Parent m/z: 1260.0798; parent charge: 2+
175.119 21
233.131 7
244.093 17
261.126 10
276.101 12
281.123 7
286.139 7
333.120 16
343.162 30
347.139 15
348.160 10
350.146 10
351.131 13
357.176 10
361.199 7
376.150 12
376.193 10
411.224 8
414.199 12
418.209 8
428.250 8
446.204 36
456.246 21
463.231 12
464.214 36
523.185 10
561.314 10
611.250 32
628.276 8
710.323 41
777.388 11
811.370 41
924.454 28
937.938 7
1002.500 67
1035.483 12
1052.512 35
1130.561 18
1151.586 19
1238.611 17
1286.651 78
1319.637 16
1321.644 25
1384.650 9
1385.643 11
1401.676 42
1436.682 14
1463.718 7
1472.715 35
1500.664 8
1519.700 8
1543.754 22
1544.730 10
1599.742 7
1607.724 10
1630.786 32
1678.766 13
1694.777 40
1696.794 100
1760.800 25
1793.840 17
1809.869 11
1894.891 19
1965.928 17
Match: MQASLMLPYDMSVQLTGNYNSR [0.90]
PTMs: none
Calculated mass: 2518.1655 Da
Mass error: -8.1 ppm
Share of listed intensity explained: 17%
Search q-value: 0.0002
Precursor neutral mass: 2518.145 Da
Marked peaks: 710.32 y6+ | 811.37 y7+ | 1052.51 y9+ | 924.45 y8+ | 175.12 y1+ | 1151.59 y10+ | 1238.61 y11+ | 1809.87 b16+ | 376.19 y3+

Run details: The biological source of the sample is Prevotella intermedia ATCC 25611 = DSM 20706. Sample conditions: strain: ATCC 25611; medium: brain-heart infusion and tryptic soy broth with hemin, vitamin K and cysteine; time: 24 h growth. Protease for the digest: trypsin. Instrument for these spectra: Orbitrap Fusion Lumos.